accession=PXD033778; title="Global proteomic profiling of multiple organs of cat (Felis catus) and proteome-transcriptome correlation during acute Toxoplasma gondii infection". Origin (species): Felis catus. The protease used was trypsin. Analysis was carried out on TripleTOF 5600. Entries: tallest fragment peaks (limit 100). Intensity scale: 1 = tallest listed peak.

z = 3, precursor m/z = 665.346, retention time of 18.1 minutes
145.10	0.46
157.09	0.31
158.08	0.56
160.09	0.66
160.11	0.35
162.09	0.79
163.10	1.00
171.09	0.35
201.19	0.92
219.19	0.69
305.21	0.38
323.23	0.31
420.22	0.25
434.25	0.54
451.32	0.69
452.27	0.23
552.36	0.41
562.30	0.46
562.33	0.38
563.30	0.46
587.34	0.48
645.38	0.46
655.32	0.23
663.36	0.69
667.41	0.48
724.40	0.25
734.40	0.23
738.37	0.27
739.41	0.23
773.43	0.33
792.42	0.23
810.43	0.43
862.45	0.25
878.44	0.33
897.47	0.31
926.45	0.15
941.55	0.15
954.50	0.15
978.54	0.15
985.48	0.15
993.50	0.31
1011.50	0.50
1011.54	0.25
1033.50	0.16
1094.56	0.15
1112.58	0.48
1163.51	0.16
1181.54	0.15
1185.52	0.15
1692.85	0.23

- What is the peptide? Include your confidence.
  - [iTRAQ8plex]-EQTFSGGTSQDTK[iTRAQ8plex] (very high, 99%)

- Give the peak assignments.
  b1 = 434.25; y1 = 451.32; y2 = 552.36; b3 = 663.36; b4-18 = 792.42; b4 = 810.43; b5 = 897.47; b6 = 954.50; b7-18 = 993.50; b7 = 1011.50

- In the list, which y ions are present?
  y1 and y2.

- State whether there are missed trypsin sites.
  No.